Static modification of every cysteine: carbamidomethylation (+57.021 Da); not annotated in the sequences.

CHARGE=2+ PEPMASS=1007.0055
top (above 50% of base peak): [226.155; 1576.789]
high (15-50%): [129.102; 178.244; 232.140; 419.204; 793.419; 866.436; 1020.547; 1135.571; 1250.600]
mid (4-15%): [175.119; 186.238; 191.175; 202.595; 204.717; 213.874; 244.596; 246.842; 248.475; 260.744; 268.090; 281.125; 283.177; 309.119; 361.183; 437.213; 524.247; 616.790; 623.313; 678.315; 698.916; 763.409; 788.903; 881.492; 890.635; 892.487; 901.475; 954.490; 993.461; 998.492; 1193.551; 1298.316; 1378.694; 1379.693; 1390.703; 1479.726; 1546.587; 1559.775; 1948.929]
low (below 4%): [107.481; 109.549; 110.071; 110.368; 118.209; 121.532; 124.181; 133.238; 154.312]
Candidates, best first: {"GN[Ammonia-loss]GPKPTKDDQVAVVYEGR": "70%", "anything else": "30%"}
Neutral mass: 2011.996 Da
Interpreted peaks: y1 = 175.12 | y2 = 232.14 | y3 = 361.18 | y4 = 524.25 | y5 = 623.31 | y7 = 793.42 | y8 = 892.49 | y9 = 1020.55 | y10 = 1135.57 | y11 = 1250.60 | y12 = 1378.69 | y14 = 1576.79 | y14++ = 788.90 | y16++ = 901.48 | b4 = 309.12 | b5 = 437.21 | b8 = 763.41 | b10 = 993.46 | b14 = 1390.70 | y14-NH3 = 1559.78 | b5-H2O = 419.20 | a4 = 281.13 | parent-NH3++ = 998.49 | PK internal = 226.16 | GPK internal = 283.18 | y12 iso1 = 1379.69

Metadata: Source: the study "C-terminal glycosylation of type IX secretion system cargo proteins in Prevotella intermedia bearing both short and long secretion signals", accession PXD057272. The material is from Prevotella intermedia ATCC 25611 = DSM 20706. Sample conditions: strain: ATCC 25611; medium: brain-heart infusion and tryptic soy broth with hemin, vitamin K and cysteine; time: 24 h growth. Digestion was done with trypsin. Mass spectrometer used: Orbitrap Fusion Lumos.